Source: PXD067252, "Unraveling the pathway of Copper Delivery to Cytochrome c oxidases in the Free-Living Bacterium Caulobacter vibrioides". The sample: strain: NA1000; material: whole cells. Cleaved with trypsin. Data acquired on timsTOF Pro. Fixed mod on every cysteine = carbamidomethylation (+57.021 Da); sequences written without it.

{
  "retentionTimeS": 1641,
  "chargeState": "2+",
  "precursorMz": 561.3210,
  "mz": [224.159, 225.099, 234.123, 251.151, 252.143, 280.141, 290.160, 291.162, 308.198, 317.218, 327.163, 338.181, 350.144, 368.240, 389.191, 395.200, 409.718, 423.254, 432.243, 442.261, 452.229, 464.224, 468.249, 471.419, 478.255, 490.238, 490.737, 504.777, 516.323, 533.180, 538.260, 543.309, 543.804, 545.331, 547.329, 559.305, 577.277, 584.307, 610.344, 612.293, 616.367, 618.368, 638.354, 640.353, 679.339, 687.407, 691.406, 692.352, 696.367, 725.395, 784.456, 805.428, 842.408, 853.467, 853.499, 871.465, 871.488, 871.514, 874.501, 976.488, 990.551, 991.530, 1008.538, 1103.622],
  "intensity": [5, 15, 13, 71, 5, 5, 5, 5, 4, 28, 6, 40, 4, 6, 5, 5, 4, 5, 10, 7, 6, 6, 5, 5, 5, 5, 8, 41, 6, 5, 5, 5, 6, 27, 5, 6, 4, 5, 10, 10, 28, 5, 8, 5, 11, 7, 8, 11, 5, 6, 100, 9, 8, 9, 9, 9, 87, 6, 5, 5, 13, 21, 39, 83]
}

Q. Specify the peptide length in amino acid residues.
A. 11 residues in total.

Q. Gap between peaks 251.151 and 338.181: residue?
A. The spacing of 87.030 matches serine (S), whose residue mass is 87.032.

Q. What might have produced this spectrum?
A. LHSPAALDGLK (99%)

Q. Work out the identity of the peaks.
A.
* 225.099 = int(HS)
* 251.151 = b2
* 317.218 = y3
* 338.181 = b3
* 432.243 = y4
* 504.777 = y10^2
* 545.331 = y5
* 559.305 = b6-H2O
* 616.367 = y6
* 687.407 = y7
* 784.456 = y8
* 805.428 = b8
* 853.467 = y9-H2O
* 871.488 = y9
* 990.551 = y10-H2O
* 991.530 = y10-NH3
* 1008.538 = y10

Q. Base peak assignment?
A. m/z 784.456 = y8; the last 8 residues (PAALDGLK), charge 1+.

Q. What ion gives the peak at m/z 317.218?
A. m/z 317.218 is identified as y3, representing the last 3 residues (GLK), charge 1+.